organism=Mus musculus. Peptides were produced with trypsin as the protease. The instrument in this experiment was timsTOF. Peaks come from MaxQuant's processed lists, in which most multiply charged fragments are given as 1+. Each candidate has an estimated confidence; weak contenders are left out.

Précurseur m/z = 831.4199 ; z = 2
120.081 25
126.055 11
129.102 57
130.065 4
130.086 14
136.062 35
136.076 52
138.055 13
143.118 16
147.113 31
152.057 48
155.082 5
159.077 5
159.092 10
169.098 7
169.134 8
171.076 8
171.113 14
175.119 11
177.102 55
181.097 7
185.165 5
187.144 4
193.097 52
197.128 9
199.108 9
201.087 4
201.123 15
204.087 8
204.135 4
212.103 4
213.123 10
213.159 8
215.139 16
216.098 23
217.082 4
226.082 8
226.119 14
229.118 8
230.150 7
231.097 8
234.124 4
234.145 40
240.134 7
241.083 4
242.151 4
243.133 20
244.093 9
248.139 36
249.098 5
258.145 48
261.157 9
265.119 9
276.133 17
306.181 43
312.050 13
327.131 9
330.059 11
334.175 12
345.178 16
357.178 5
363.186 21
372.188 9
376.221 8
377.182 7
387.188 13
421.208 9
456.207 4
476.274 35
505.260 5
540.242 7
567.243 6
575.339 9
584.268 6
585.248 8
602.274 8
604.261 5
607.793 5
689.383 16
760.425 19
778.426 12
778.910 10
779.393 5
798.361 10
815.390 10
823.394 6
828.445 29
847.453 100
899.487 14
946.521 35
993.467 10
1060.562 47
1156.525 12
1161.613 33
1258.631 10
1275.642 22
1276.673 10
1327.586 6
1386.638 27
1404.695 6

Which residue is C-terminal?
K = lysine.

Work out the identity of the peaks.
| m/z | ion |
|---|---|
| 129.10 | y1-H2O |
| 130.09 | y1-NH3 |
| 147.11 | y1 |
| 230.15 | a3 |
| 234.15 | y2 |
| 240.13 | b3-H2O |
| 258.15 | b3 |
| 345.18 | y3-H2O |
| 357.18 | int. LEN |
| 363.19 | y3 |
| 372.19 | int. NVSA |
| 387.19 | b4 |
| 476.27 | y4 |
| 575.34 | y5 |
| 584.27 | b6-H2O |
| 585.25 | b6-NH3 |
| 602.27 | b6 |
| 689.38 | y6 |
| 760.43 | y7 |
| 779.39 | y15-NH3^2+ |
| 798.36 | b8-NH3 |
| 815.39 | b8 |
| 847.45 | y8 |
| 946.52 | y9 |
| 1060.56 | y10 |
| 1161.61 | y11 |
| 1258.63 | y12-NH3 |
| 1404.70 | y13 |

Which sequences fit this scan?
1. SGLENTNVSANVLESK (very high)

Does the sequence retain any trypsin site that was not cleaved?
Missed sites: 0.

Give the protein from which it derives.
A-kinase anchor protein SPHKAP (Sphkap, Q6NSW3), residues 230 to 245.

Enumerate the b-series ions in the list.
b3, b4, b6 and b8.